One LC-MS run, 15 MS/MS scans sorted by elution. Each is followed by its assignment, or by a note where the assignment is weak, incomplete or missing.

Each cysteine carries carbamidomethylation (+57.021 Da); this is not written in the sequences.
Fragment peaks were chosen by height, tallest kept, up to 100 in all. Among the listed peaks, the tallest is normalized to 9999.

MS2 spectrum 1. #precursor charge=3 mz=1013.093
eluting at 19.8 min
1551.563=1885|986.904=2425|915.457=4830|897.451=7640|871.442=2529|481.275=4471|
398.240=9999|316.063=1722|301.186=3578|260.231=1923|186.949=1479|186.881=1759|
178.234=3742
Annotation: y3 = 301.19; y4 = 398.24; y5-H3PO4 = 481.28; b20(2+) = 986.90
ID: GADDAKEGDGASHTSQGCVESAEPTT[Phospho]PPGK picked at isotope +1, probability 50%; alternatively GADDAKEGDGASHTSQGCVES[Phospho]AEPTTPPGK picked at isotope +1, probability 5%
Same sequence; the site is what is uncertain.

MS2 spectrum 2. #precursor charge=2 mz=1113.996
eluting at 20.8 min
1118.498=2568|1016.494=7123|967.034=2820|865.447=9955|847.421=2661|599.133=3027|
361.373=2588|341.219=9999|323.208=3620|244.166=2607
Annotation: y2 = 244.17; y3-H2O = 323.21; y3 = 341.22; y9-H2O = 847.42; y9 = 865.45
ID: IPAKT[Phospho]TPS[Phospho]PKT[Phospho]PPGSGEPPK, probability 20%; alternatively IPAKT[Phospho]T[Phospho]PSPKT[Phospho]PPGSGEPPK, probability 10%; alternatively IPAKTT[Phospho]PS[Phospho]PKT[Phospho]PPGSGEPPK, probability 10%; alternatively IPAKT[Phospho]T[Phospho]PS[Phospho]PKTPPGSGEPPK, probability 10%
Same sequence; the site is what is uncertain.

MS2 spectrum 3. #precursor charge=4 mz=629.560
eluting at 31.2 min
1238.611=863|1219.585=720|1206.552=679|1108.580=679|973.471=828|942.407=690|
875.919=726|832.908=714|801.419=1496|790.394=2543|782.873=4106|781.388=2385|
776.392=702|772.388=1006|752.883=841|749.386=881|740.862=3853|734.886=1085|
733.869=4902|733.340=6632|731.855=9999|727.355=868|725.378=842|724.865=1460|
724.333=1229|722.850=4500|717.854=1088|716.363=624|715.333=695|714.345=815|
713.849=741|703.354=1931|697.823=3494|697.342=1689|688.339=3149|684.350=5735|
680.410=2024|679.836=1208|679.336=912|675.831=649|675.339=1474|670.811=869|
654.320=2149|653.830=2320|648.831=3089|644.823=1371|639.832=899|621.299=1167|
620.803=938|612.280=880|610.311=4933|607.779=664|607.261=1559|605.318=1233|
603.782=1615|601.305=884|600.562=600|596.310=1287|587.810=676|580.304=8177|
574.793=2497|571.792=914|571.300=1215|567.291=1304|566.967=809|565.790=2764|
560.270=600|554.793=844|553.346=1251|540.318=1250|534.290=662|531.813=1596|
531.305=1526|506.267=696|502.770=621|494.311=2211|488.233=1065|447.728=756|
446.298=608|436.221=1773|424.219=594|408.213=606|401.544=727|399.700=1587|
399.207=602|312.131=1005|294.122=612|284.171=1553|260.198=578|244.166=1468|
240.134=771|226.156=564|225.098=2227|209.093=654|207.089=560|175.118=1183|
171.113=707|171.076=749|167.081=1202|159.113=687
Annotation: b2-NH3 = 240.13; y2 = 260.20; b8-H3PO4(2+) = 408.21; y4 = 446.30; b10-H3PO4(2+) = 506.27; y16(3+) = 566.97; y11-H2O(2+) = 601.31; y11(2+) = 610.31; b17(3+) = 612.28; y6 = 680.41; y13(2+) = 703.35; y14(2+) = 752.88; y15(2+) = 801.42; y18-NH3(2+) = 973.47; y11 = 1219.59
ID: QKHSAPS[Phospho]PPVSVGSEEHPHSVLK picked at isotope +1, probability 45%; alternatively QKHS[Phospho]APSPPVSVGSEEHPHSVLK picked at isotope +1, probability 15%
Same sequence; the site is what is uncertain.

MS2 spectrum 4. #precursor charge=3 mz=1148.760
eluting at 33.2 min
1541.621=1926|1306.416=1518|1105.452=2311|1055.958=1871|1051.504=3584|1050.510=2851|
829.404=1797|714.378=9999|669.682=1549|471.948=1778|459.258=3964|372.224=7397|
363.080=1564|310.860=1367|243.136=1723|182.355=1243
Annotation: b2 = 243.14; y3 = 372.22; y4 = 459.26; y7 = 714.38; y8 = 829.40; b15-H3PO4 = 1541.62
ID: ELVGDTGS[Phospho]QEGDNEQPSGS[Phospho]ET[Phospho]EEDPSASPQK, probability 10%; alternatively ELVGDTGSQEGDNEQPS[Phospho]GS[Phospho]ET[Phospho]EEDPSASPQK, probability 10%; alternatively ELVGDTGS[Phospho]QEGDNEQPS[Phospho]GSET[Phospho]EEDPSASPQK, probability 5%; alternatively ELVGDT[Phospho]GSQEGDNEQPSGS[Phospho]ET[Phospho]EEDPSASPQK, probability 5%
Same sequence; the site is what is uncertain.

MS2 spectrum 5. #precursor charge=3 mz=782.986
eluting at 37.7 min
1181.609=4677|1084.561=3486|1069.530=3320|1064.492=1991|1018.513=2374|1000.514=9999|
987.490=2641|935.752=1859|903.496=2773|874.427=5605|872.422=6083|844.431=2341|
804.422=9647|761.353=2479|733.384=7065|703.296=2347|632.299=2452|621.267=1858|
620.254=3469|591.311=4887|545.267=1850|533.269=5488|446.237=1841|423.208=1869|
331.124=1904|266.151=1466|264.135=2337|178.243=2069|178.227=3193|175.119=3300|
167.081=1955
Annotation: y1 = 175.12; y4 = 446.24; y5 = 533.27; b5-H3PO4 = 620.25; y7 = 733.38; y8 = 804.42; y9 = 903.50; y10-H2O = 1000.51; y10 = 1018.51
ID: RQS[Phospho]S[Phospho]VTSQS[Phospho]QDVASLSSPSR, probability 30%; alternatively RQS[Phospho]S[Phospho]VTS[Phospho]QSQDVASLSSPSR, probability 25%; alternatively RQS[Phospho]S[Phospho]VT[Phospho]SQSQDVASLSSPSR, probability 15%
Same sequence; the site is what is uncertain.

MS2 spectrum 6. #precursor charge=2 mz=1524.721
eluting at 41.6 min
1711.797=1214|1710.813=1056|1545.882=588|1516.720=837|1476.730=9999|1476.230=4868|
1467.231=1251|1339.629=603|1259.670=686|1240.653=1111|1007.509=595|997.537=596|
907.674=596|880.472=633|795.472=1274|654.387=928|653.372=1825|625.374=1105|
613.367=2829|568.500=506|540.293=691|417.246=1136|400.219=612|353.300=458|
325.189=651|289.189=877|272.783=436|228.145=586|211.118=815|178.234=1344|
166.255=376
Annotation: b2-NH3 = 211.12; b2 = 228.15; y3 = 289.19; PVQ internal = 325.19; y4-NH3 = 400.22; y4 = 417.25; b5 = 540.29; y6 = 613.37; a6 = 625.37; b6 = 653.37; y8-H3PO4 = 795.47; y10-H3PO4 = 997.54; b9 = 1007.51; y13-H3PO4 = 1240.65
ID: ARPSQLPEQSSSAQQNGSVSDIS[Phospho]PVQAAK picked at isotope +1, probability 85%
Intensity explained: 36% | Taxon: Mus musculus

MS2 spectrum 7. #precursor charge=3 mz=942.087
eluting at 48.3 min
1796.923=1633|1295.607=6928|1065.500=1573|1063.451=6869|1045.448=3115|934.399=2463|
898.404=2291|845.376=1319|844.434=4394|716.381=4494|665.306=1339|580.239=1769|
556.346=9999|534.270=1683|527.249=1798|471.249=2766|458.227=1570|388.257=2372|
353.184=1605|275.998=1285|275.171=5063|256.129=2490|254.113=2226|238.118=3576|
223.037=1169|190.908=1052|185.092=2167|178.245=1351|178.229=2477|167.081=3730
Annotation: b2-H2O = 167.08; b2 = 185.09; PSA-H2O internal = 238.12; b3-H2O = 254.11; PSA internal = 256.13; y3 = 275.17; b4-H2O = 353.18; y4 = 388.26; b5 = 458.23; y10(2+) = 471.25; b6-H2O = 527.25; y12-H3PO4(2+) = 534.27; y6 = 556.35; y7 = 716.38; y9 = 844.43; b10-H2O = 845.38; b11 = 934.40; b12-H2O = 1045.45; b12 = 1063.45; y16-H3PO4 = 1295.61
ID: SPSVSSSSSGAEPSALGGGGGS[Phospho]PGACPALGAK, probability 90%
Intensity explained: 82% | Taxon: Mus musculus

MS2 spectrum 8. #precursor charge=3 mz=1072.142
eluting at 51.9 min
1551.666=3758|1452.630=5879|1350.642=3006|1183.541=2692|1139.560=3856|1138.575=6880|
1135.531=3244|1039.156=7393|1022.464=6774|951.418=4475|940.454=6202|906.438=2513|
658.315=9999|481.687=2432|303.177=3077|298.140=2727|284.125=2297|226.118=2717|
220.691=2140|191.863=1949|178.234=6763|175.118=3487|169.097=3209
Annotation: y1 = 175.12; y2 = 303.18; y7(2+) = 481.69; y5 = 658.32; y8-H3PO4 = 951.42; b9 = 1022.46; precursor-H3PO4(3+) = 1039.16; y10-H3PO4 = 1135.53; b13 = 1452.63; b14 = 1551.67
ID: EDSTTFANREDSVVAETQLASHS[Phospho]PEEQR picked at isotope +1, probability 80%; alternatively EDSTTFAN[Deamidated]REDSVVAETQLASHS[Phospho]PEEQR, probability 5%
Either deamidation, or the instrument picked a heavier isotope.
Taxon: Mus musculus

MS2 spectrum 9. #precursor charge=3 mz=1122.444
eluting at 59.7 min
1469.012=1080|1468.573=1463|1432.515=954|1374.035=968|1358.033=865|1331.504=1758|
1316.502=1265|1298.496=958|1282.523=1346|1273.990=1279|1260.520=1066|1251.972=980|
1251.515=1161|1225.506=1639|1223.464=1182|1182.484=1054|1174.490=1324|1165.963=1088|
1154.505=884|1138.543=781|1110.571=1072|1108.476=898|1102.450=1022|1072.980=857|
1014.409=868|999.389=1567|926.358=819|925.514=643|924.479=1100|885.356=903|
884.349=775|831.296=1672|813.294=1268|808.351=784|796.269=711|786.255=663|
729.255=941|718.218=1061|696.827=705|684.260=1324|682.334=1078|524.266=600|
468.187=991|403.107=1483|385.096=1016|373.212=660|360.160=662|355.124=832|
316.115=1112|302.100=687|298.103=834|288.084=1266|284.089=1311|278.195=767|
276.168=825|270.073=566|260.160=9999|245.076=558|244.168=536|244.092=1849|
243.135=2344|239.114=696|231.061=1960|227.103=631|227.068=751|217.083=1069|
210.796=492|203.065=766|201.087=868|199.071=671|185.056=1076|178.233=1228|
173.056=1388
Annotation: DG internal = 173.06; SE-H2O internal = 199.07; AE internal = 201.09; a2 = 203.07; SE internal = 217.08; DE-H2O internal = 227.07; b2 = 231.06; TH internal = 239.11; y2-NH3 = 243.14; QD internal = 244.09; DE internal = 245.08; y2 = 260.16; b3-H2O = 270.07; GDE-H2O internal = 284.09; b3 = 288.08; EEG-H2O internal = 298.10; GDE internal = 302.10; EEG internal = 316.12; b4-H2O = 385.10; b4 = 403.11; b7 = 718.22; b8-H2O = 813.29; b8 = 831.30; b16(2+) = 885.36; b9-H2O = 926.36; b20(2+) = 1165.96; b21-H3PO4(2+) = 1174.49; b11 = 1182.48; b21(2+) = 1223.46; b12-H2O = 1251.52; b22(2+) = 1273.99; b23-H3PO4(2+) = 1282.52; b23(2+) = 1331.50; b24-H2O(2+) = 1358.03; b27-H3PO4(2+) = 1468.57
ID: DDGDEEGLLTHSEEELEHS[Phospho]QDTDAEDGALQ picked at isotope +1, probability 45%; alternatively DDGDEEGLLTHS[Phospho]EEELEHSQDTDAEDGALQ picked at isotope +1, probability 35%; alternatively DDGDEEGLLT[Phospho]HSEEELEHSQDTDAEDGALQ picked at isotope +1, probability 10%
Same sequence; the site is what is uncertain.
Taxon: Mus musculus

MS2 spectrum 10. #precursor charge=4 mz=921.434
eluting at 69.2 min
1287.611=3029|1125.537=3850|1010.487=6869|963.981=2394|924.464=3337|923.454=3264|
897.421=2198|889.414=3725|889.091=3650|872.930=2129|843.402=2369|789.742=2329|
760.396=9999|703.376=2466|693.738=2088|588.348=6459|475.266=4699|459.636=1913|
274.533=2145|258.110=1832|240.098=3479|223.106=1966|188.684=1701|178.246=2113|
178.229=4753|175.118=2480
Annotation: y1 = 175.12; b3-H3PO4 = 258.11; y5 = 475.27; y6 = 588.35; y7 = 703.38; y8 = 760.40; b16(2+) = 872.93; y9 = 923.45; y9 M+1 = 924.46; y10 = 1010.49; y12 = 1287.61
ID: TS[Phospho]SLPGYGKNGLHRPVSTDFAQYNSYGDISGGVR picked at isotope +2, probability 30%; alternatively TSS[Phospho]LPGYGKNGLHRPVSTDFAQYNSYGDISGGVR picked at isotope +2, probability 20%; alternatively T[Phospho]SSLPGYGKNGLHRPVSTDFAQYNSYGDISGGVR picked at isotope +2, probability 15%; alternatively T[Phospho]SSLPGYGKNGLHRPVSTDFAQYN[Deamidated]SYGDISGGVR picked at isotope +1, probability 10%

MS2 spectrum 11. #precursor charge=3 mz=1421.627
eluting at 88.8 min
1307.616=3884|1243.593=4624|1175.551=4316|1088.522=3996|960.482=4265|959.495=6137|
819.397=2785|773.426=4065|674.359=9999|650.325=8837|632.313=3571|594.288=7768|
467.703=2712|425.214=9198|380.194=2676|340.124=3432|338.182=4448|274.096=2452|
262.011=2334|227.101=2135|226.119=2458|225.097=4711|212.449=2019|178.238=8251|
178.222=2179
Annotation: SH internal = 225.10; PQ internal = 226.12; b3 = 338.18; EHL internal = 380.19; b4 = 425.21; PPNLGD internal = 594.29; b6-H2O = 632.31; b6 = 650.33; y6 = 674.36; y7 = 773.43; y9 = 959.50; y10 = 1088.52; y11 = 1175.55; b12 = 1243.59
ID: LSHSPQPPNLGDPVEHLS[Phospho]ETSGDS[Phospho]LEAMSEGEVPSPFAR picked at isotope +2, probability 15%; alternatively LSHSPQPPNLGDPVEHLS[Phospho]ETS[Phospho]GDSLEAMSEGEVPSPFAR picked at isotope +2, probability 15%; alternatively LSHSPQPPNLGDPVEHLSETS[Phospho]GDS[Phospho]LEAMSEGEVPSPFAR picked at isotope +2, probability 10%; alternatively LSHSPQPPNLGDPVEHLS[Phospho]ET[Phospho]SGDSLEAMSEGEVPSPFAR picked at isotope +2, probability 5%
Same sequence; the site is what is uncertain.

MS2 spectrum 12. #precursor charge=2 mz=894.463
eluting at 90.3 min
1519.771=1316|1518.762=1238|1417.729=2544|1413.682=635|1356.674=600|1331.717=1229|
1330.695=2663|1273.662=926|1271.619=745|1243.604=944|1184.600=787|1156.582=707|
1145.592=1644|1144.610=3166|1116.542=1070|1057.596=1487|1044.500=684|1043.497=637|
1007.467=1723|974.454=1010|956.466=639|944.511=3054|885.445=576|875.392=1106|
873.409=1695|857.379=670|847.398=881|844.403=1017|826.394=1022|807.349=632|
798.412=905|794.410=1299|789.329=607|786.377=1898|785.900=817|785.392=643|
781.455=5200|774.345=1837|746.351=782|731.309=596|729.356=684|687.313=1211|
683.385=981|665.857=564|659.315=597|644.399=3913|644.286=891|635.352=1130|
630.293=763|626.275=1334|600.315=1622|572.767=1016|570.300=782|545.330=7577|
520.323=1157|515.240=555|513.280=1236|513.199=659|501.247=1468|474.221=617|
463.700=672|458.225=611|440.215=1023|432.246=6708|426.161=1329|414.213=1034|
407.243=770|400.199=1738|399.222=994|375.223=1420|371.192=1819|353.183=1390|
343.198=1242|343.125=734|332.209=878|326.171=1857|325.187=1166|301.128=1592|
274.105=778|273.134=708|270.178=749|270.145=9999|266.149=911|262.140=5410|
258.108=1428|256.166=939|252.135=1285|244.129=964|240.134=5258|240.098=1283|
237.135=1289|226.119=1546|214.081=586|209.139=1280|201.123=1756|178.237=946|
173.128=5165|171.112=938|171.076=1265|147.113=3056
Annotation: y1 = 147.11; S[Dehydrated]T internal = 171.08; LG internal = 171.11; a2 = 173.13; b2 = 201.12; HV-CO internal = 209.14; HV internal = 237.14; S[Dehydrated]TS-H2O internal = 240.10; y2-H2O = 244.13; b3-H2O = 252.14; S[Dehydrated]TS internal = 258.11; y2 = 262.14; b3 = 270.15; YH-CO internal = 273.13; SGE internal = 274.11; YH internal = 301.13; a4 = 343.20; b4-H2O = 353.18; b4 = 371.19; y3 = 375.22; LGLD internal = 399.22; YHV internal = 400.20; LYH internal = 414.21; y4 = 432.25; b5-H2O = 440.22; b5 = 458.23; SLYH internal = 501.25; LYHV internal = 513.28; b6 = 515.24; y5 = 545.33; b11(2+) = 572.77; b7-H2O = 626.28; b7 = 644.29; y6 = 644.40; y12(2+) = 665.86; b8 = 731.31; y7 = 781.46; y15-H2O(2+) = 785.39; y15-NH3(2+) = 785.90; y15(2+) = 794.41; b9-H2O = 826.39; b9 = 844.40; precursor-H2O(2+) = 885.45; y8 = 944.51; b10 = 1007.47; y9 = 1057.60; b12 = 1243.60; y11 = 1273.66; y12 = 1330.70; b13 = 1356.67; b14 = 1413.68; y13 = 1417.73; y14 = 1518.76; y14 M+1 = 1519.77
ID: SLS[Dehydrated]TSGESLYHVLGLDK, probability 85%
Intensity explained: 67% | Taxon: Mus musculus

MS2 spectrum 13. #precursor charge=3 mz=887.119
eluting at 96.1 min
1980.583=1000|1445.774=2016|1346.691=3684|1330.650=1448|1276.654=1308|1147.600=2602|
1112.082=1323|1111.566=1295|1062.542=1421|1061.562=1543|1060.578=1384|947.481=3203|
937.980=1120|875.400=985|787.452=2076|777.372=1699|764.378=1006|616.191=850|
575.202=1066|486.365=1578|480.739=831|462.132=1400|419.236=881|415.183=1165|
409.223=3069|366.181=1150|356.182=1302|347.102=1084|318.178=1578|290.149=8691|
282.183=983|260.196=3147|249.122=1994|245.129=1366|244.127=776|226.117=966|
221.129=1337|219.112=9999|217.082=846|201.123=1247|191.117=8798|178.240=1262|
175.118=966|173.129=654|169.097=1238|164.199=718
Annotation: VT-CO internal = 173.13; a2 = 191.12; VT internal = 201.12; b2 = 219.11; TF-CO internal = 221.13; DK internal = 244.13; TF internal = 249.12; y2 = 260.20; b3 = 290.15; AFV internal = 318.18; CGE internal = 347.10; FAF internal = 366.18; GEDL internal = 415.18; y4 = 486.37; y7 = 787.45; y17(2+) = 937.98; y8 = 947.48; y9 = 1060.58; y20(2+) = 1111.57; y10 = 1147.60; y12 = 1346.69; y13 = 1445.77
ID: AFAFVTFADDKVAQSLCGEDLIIK picked at isotope +1, probability 90%
Intensity explained: 67% | Taxon: Mus musculus

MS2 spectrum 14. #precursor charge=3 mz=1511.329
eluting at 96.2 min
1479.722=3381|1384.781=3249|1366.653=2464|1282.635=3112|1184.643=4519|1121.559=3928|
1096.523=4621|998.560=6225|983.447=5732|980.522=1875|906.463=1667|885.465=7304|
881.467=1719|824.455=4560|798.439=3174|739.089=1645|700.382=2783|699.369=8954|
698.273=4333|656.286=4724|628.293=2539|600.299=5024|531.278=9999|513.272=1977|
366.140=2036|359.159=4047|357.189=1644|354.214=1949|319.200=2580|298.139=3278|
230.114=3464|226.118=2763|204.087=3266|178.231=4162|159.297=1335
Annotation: PQ internal = 226.12; b2 = 230.11; EPA internal = 298.14; y3 = 319.20; PQK internal = 354.21; b3 = 359.16; VVS[Phospho] internal = 366.14; y5-H2O = 513.27; y5 = 531.28; y6-H3PO4 = 600.30; a6 = 628.29; b6 = 656.29; y6 = 698.27; y7-H3PO4 = 699.37; y8-H3PO4 = 798.44; y9-H3PO4 = 885.47; y9 = 983.45; y10-H3PO4 = 998.56; y10 = 1096.52; y12-H3PO4 = 1184.64; y12 = 1282.64; b12 = 1366.65; y14-H3PO4 = 1384.78; b13 = 1479.72
ID: TQEPAEPQKDELLGFTDQS[Phospho]FS[Phospho]PEDAESLSVLSVVS[Phospho]PDTAK, probability 50%; alternatively TQEPAEPQKDELLGFT[Phospho]DQSFS[Phospho]PEDAESLSVLSVVS[Phospho]PDTAK, probability 30%; alternatively TQEPAEPQKDELLGFT[Phospho]DQS[Phospho]FSPEDAESLSVLSVVS[Phospho]PDTAK, probability 5%
Same sequence; the site is what is uncertain.
Taxon: Mus musculus

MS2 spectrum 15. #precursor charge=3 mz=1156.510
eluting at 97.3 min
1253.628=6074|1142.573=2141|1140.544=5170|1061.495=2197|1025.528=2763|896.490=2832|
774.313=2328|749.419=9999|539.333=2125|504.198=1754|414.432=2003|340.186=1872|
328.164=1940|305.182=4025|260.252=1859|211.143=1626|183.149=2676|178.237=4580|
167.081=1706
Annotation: PI-CO internal = 183.15; PI internal = 211.14; y3 = 305.18; PIE internal = 340.19; y7 = 749.42; y8 = 896.49; y9 = 1025.53; y10 = 1140.54; y11 = 1253.63
ID: EDKMKESETFSDS[Phospho]S[Phospho]PIEIIDEFPTFVSAK picked at isotope +1, probability 10%; alternatively EDKMKES[Phospho]ETFSDSS[Phospho]PIEIIDEFPTFVSAK picked at isotope +1, probability 10%; alternatively EDKMKESETFS[Phospho]DSS[Phospho]PIEIIDEFPTFVSAK picked at isotope +1, probability 10%; alternatively EDKMKESET[Phospho]FSDSS[Phospho]PIEIIDEFPTFVSAK picked at isotope +1, probability 5%
Same sequence; the site is what is uncertain.

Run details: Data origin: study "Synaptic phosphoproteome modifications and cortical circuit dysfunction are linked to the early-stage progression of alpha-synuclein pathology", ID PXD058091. Sample origin: Mus musculus. Sample details: strain: C57; material: sensorimotor cortex homogenate; treatment: alpha-synuclein preformed fibrils; time: 3 months post-injection; extract: phosphopeptide enrichment (PolyMAC). The proteins were cleaved with trypsin. Peptides were fragmented with HCD and the spectra were recorded on Orbitrap Fusion Lumos.